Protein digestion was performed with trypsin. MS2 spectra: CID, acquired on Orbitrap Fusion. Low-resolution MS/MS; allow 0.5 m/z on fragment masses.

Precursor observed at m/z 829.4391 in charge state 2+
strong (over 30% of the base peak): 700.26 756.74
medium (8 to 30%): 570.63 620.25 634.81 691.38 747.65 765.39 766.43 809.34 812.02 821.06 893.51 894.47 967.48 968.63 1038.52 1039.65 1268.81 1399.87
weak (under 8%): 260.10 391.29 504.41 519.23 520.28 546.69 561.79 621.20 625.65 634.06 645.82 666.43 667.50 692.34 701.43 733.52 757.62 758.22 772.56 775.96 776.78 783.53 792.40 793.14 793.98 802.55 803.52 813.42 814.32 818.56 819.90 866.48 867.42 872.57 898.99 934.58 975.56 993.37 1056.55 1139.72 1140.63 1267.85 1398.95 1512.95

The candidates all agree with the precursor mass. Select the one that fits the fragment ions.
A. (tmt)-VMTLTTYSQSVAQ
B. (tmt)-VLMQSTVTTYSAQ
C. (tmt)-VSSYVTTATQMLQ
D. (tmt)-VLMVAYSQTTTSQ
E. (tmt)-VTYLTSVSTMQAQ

Answer C: (tmt)-VSSYVTTATQMLQ.

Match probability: 99%
Interpreted peaks: {"y2": 260.10, "y3": 391.29, "y4": 519.23, "y5": 620.25, "y6": 691.38, "y7": 792.40, "y8": 893.51, "b4": 666.43, "b5": 765.39, "b6": 866.48, "b7": 967.48, "b8": 1038.52, "b9": 1139.72, "y5 iso1": 621.20}